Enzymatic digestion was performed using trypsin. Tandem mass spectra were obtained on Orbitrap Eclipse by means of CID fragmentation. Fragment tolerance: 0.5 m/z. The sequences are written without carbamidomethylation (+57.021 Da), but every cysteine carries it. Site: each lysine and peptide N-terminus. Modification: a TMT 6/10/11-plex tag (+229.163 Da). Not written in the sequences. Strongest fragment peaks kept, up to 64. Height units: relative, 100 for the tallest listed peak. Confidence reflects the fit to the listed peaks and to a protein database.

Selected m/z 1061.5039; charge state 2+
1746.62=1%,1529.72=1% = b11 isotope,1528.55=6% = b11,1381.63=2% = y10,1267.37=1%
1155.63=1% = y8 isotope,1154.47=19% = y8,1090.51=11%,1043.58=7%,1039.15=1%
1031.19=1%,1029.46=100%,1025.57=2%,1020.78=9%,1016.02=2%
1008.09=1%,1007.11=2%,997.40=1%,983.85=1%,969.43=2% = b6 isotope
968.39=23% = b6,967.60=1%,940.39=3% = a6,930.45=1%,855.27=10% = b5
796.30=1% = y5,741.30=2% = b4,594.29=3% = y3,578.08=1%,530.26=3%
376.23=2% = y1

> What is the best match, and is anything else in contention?
CTSYNIPCTSDM(ox)AK
Probability: 99%

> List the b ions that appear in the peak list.
b4, b5, b6 and b11.

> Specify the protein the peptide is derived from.
SEC24 homolog C, COPII coat complex component (Sec24c, G3X972), residues 378 to 391.

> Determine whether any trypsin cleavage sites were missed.
None present.